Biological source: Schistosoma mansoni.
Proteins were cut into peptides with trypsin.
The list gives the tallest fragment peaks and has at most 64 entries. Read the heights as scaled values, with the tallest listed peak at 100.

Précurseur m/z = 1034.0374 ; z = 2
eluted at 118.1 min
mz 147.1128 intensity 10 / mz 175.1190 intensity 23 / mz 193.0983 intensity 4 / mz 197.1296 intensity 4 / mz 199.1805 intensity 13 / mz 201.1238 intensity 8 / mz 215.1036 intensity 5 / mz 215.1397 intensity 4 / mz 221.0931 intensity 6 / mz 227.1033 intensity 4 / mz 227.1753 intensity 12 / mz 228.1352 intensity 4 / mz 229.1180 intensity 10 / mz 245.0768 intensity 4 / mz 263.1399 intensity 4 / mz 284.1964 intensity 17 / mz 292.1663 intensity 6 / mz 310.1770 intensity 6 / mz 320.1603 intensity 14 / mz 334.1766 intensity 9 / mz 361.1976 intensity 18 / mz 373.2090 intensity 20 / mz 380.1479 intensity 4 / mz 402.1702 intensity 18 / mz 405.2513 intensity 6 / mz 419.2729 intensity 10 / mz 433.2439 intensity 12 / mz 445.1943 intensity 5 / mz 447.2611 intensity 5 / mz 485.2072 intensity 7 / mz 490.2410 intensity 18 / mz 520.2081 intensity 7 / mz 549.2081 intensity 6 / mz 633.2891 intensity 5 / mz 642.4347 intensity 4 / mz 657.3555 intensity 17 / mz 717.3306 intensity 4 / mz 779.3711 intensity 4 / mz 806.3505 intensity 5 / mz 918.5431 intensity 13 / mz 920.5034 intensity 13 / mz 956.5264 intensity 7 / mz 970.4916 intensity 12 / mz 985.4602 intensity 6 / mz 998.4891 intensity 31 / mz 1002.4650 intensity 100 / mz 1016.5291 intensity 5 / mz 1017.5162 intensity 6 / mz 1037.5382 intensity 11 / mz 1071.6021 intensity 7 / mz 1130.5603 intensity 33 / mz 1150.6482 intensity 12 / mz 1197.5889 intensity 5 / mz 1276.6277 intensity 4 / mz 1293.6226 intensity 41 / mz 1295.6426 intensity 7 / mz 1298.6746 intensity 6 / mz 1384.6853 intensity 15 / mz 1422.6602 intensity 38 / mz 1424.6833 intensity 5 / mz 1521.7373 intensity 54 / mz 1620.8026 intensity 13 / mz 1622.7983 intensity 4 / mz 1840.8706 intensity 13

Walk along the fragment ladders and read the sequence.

The 2+ precursor at m/z 1034.0374 corresponds to a neutral mass of 2066.060 Da.

y ions, from the C-terminus, starting at water plus a proton (19.018):
y1 175.1190: +156.1012 = R
y2 361.1976: +186.0786 = W
y3 490.2410: +129.0434 = E
y? 806.3505: +316.1095 = a stretch that the mass alone does not identify
y? 1002.4650: +196.1145 = a gap consistent with P + V
y? 1130.5603: +128.0953 = K
y? 1293.6226: +163.0623 = Y
y? 1422.6602: +129.0376 = E
y? 1521.7373: +99.0771 = V
y? 1620.8026: +99.0653 = V
Step from the final y ion to the whole peptide (MH+): 446.26 = a stretch that the mass alone does not identify

Here is the b series, read from the N-terminus and starting from a proton (1.007):
b2 227.1753: +226.1680 = possibly L/I + L/I
b3 284.1964: +57.0211 = G
b4 447.2611: +163.0647 = Y

Together the steps give <226.1680>GYVVEYK<196.1145><316.1095>EWR, with each open stretch written as its mass.

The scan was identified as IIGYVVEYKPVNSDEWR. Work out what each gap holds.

II weighs 226.168, for the gap of 226.1680.
PV weighs 196.121, for the gap of 196.1145.
NSD weighs 316.102, for the gap of 316.1095.
Its calculated mass is 2066.047 Da, and the precursor gives 2066.060.

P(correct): 90%
Fragment annotation:
  175.1190 y1
  193.0983 internal GY-CO
  197.1296 internal PV
  199.1805 a2
  201.1238 internal VE-CO
  221.0931 internal GY
  227.1753 b2
  229.1180 internal VE
  245.0768 internal DE
  263.1399 internal YV
  284.1964 b3
  292.1663 internal YK
  320.1603 internal GYV
  334.1766 internal IGY
  361.1976 y2
  433.2439 internal IGYV
  447.2611 b4
  490.2410 y3
  806.3505 y6
  1002.4650 y8
  1130.5603 y9
  1293.6226 y10
  1422.6602 y11
  1521.7373 y12
  1620.8026 y13